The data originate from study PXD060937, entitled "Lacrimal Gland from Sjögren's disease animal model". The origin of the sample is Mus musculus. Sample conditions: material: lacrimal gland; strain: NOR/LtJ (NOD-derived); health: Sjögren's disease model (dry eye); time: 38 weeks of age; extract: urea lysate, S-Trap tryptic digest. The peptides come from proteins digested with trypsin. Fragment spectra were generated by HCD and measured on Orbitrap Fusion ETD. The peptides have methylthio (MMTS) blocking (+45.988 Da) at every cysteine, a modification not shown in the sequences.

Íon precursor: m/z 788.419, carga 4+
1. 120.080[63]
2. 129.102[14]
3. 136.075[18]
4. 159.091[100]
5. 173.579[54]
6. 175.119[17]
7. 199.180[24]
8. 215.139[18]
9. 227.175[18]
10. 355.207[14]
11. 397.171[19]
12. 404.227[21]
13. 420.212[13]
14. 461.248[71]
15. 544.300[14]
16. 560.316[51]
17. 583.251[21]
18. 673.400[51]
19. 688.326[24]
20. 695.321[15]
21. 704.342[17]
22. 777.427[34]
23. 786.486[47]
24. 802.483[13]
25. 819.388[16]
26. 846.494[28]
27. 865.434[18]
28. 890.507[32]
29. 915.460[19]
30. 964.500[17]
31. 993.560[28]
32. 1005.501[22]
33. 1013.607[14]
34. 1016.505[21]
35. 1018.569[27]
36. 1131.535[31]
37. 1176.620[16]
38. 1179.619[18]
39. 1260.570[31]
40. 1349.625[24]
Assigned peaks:
* 175.119 = y1
* 404.227 = y4
* 461.248 = y5
* 560.316 = y6
* 673.400 = y7
* 786.486 = y8
* 1013.607 = y10
* 777.427 = b8
* 890.507 = b9
* 1018.569 = b10
Rank 1: VPGPVQQALQSAEM[Oxidation]SLDQIEQVILVGGATR (confidence 0.90)
Modifications: oxidation on M14 | Molecular formula: C135H228N38O46S | Calculated mass: 3149.6391 Da | Bonds covered: 10 of 29 | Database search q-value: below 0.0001 | Organism: Mus musculus | Measured neutral mass: 3149.647 Da | Order not fixed by the main ion series: V1-A8, S11-E20, Q21-V22, G27-T29